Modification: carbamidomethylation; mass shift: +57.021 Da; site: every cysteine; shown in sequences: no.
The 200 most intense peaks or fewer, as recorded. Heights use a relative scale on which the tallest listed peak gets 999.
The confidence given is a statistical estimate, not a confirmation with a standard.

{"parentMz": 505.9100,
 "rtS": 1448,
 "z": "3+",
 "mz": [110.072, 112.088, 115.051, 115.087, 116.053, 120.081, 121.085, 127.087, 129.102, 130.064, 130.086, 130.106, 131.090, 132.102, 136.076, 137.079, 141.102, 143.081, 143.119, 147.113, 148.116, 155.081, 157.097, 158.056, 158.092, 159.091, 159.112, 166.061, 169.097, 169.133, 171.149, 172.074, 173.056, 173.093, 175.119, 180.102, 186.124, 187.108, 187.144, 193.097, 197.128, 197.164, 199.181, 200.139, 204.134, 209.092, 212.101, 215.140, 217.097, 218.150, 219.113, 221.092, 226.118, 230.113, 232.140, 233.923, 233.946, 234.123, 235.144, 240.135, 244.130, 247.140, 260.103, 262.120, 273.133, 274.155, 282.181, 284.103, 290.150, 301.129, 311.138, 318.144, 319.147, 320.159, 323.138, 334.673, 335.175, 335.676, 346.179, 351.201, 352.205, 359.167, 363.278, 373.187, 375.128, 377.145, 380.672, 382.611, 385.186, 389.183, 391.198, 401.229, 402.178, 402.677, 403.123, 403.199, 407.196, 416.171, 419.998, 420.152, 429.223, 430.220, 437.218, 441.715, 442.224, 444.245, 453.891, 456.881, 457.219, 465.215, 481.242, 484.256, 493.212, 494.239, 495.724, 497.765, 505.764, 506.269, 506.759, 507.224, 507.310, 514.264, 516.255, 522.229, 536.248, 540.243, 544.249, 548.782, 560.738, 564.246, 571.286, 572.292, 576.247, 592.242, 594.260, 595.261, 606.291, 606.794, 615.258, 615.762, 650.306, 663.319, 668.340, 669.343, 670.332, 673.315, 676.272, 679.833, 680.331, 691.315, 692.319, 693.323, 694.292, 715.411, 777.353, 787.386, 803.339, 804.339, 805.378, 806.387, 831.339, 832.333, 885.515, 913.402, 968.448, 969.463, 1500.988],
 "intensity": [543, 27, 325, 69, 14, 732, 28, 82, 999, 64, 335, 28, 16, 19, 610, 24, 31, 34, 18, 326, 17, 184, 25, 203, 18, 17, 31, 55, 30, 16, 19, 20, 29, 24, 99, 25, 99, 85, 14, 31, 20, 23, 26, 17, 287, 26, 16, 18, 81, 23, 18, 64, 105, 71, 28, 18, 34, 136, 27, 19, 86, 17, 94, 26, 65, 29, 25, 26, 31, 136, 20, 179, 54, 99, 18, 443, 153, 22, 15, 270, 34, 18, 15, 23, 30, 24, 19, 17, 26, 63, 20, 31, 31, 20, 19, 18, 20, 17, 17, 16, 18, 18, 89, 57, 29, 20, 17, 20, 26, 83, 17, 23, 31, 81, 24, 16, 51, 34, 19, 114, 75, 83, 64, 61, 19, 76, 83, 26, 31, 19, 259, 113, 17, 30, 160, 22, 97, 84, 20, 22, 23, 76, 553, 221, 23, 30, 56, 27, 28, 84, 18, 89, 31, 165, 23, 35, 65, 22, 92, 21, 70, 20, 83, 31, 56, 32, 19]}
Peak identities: 147.11 is y1 +K; 204.13 is y2 +G; 351.20 is y3 +F; 514.26 is y4 +Y; 571.29 is y5 +G; 668.34 is y6 +P; 334.67 is y6++; 403.20 is y7++ +H; 548.78 is y9++ +KY; 606.29 is y10++ +D; 679.83 is y11++ +F; 158.06 is b1 +[+43.0058]-N; 420.15 is b3 +FD; 129.10 is y1-H2O; 130.09 is y1-NH3; 186.12 is y2-H2O; 187.11 is y2-NH3; 403.12 is b3-NH3; 831.34 is b6-NH3; 416.17 is b6-NH3++; 493.21 is b8-NH3++; 127.09 is int(PG-CO); 155.08 is int(PG); 193.10 is int(GY-CO); 221.09 is int(GY); 244.13 is int(DK); 273.13 is int(YH-CO); 301.13 is int(YH); 311.14 is int(YF); 318.14 is int(PGY); 391.20 is int(FDK); 429.22 is int(KYH); 465.22 is int(PGYF); 544.25 is int(DKYH); 110.07 is Imm-H; 120.08 is Imm-F; 136.08 is Imm-Y; 121.09 is Imm-F M+1; 130.11 is y1-H2O M+1; 131.09 is y1-NH3 M+1; 137.08 is Imm-Y M+1; 148.12 is y1 M+1; 319.15 is int(PGY) M+1; 335.18 is y6++ M+1; 335.68 is y6++ M+2; 352.21 is y3 M+1; 572.29 is y5 M+1; 606.79 is y10++ M+1; 669.34 is y6 M+1; 680.33 is y11++ M+1
Best hit: [+43.0058]-NFDKYHPGYFGK (90%)
PTMs: carbamylation on the N-terminus
Molecular formula: C72H94N18O19
Calculated monoisotopic mass: 1514.6943 Da
Cleavages seen: 10 of 11
Order taken from the database: K4-Y5

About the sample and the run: The sample comes from Homo sapiens. Recorded for this sample: material: lung tissue; clinical group: lung squamous cell carcinoma tumor; method: label-free LC-MS/MS, Q Exactive, basic reversed-phase fractionation; fraction: bRPLC fraction 09. Fragmentation technique: HCD.